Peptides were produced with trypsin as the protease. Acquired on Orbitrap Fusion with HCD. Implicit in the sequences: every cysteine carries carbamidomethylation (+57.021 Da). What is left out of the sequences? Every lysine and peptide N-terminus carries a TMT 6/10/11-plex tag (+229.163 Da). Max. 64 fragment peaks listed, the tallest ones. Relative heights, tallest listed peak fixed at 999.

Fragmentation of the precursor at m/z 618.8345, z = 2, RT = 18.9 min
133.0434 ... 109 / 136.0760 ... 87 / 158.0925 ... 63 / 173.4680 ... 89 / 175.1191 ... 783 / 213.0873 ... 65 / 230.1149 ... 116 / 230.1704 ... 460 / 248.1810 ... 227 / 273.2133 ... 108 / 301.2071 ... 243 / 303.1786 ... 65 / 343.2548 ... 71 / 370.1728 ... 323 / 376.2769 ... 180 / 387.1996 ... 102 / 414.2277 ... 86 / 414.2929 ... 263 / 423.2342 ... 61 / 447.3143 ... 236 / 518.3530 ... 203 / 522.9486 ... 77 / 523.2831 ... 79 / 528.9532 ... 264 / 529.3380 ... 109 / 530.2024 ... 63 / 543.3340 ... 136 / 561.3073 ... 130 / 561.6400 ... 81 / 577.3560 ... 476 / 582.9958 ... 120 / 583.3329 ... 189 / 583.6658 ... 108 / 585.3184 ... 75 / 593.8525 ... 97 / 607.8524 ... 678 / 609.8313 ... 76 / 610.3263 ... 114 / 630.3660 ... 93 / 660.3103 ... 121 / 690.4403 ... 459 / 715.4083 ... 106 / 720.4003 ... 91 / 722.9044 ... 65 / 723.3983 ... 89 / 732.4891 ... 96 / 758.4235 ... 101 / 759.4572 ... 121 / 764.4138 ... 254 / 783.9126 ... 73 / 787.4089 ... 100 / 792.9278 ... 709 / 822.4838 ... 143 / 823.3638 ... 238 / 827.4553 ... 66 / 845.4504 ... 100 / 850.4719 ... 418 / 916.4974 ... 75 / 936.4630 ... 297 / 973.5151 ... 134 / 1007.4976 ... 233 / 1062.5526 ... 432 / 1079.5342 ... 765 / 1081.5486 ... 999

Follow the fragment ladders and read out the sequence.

At charge 2+, a precursor m/z of 618.8345 gives a neutral mass of 1235.654 Da.

Stepping through the y ions from the C-terminus, beginning from water plus a proton (19.018):
y1 175.1191: +156.1013 = R
y3 387.1996: +212.0805 = tentatively D + P, order unknown
y5 660.3103: +273.1107 = tentatively C(+57.02) + L/I, or S + W, order unknown
y7 936.4630: +276.1527 = tentatively L/I + Y, order unknown
Last y ion to MH+: 300.20 = A with the terminal +229.16

In the b series, reading runs from the N-terminus and begins at a proton (1.007):
b1 301.2071: +300.1998 = A with the terminal +229.16
b2 414.2929: +113.0858 = L/I
b3 577.3560: +163.0631 = Y
b4 690.4403: +113.0843 = L/I
b5 850.4719: +160.0316 = C(+57.02)
b7 1062.5526: +212.0807 = tentatively D + P, order unknown
Spacing between the final b ion and MH+ minus water: 156.10 = R

Combined: ALYLC<gap 212.0807>R. These steps give only the mass of each gap. Read L as L or I.

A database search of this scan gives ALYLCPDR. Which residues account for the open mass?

212.0807: PD, 212.080 by calculation
The peptide's calculated mass is 1235.654 Da.

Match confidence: secure, 99%
Annotation:
| m/z | ion |
|---|---|
| 133.0434 | imm(C(cam)) |
| 136.0760 | imm(Y) |
| 158.0925 | y1-NH3 |
| 175.1191 | y1 |
| 230.1704 | intact tag |
| 273.2133 | a1 |
| 301.2071 | b1 |
| 370.1728 | y3-NH3 |
| 387.1996 | y3 |
| 414.2929 | b2 |
| 530.2024 | y4-NH3 |
| 577.3560 | b3 |
| 609.8313 | prec-H2O(2+) |
| 610.3263 | prec-NH3(2+) |
| 660.3103 | y5 |
| 690.4403 | b4 |
| 850.4719 | b5 |
| 936.4630 | y7 |
| 1062.5526 | b7 |